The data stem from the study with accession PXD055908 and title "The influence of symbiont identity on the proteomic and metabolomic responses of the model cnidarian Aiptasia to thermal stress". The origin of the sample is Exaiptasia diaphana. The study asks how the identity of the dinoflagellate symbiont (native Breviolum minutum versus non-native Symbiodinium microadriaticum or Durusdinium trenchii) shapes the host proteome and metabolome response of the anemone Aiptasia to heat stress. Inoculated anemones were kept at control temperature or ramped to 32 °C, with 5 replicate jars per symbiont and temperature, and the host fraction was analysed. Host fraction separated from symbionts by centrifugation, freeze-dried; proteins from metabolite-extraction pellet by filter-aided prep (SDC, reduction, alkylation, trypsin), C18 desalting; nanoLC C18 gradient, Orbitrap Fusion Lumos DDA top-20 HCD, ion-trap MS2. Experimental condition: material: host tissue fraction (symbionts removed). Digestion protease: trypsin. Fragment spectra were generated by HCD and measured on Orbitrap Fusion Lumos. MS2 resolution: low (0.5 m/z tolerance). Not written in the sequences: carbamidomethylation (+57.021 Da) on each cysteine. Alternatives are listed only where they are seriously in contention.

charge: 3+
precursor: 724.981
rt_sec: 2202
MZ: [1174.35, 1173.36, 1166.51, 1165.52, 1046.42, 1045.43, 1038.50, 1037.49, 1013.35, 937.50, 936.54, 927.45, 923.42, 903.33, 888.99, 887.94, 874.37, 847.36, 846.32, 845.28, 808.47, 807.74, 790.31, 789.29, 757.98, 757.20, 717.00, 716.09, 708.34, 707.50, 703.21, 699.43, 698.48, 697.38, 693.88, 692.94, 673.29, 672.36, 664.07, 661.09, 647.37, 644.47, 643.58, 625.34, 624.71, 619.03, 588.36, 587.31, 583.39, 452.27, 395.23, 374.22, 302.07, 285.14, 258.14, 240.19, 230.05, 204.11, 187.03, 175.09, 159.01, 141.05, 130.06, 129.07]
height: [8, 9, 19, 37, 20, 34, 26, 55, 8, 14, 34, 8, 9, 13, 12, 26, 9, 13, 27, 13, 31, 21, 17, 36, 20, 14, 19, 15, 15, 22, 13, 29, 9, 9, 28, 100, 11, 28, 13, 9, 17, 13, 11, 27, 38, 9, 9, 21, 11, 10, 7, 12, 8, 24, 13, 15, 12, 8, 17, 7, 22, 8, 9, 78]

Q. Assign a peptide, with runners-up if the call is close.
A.
1. DADPCTVQLCSHPQQTCR (0.99)

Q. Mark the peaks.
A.
- 159.01: a2
- 175.09: y1
- 187.03: b2
- 302.07: b3
- 395.23: y6^2
- 587.31: y9^2
- 624.71: b11^2 or y15^3
- 692.94: b12^2
- 789.29: y6
- 790.31: y6 M+1
- 807.74: y13^2
- 887.94: y14^2
- 927.45: y15-H2O^2
- 936.54: y15^2
- 1013.35: y8
- 1173.36: y9
- 1174.35: y9 M+1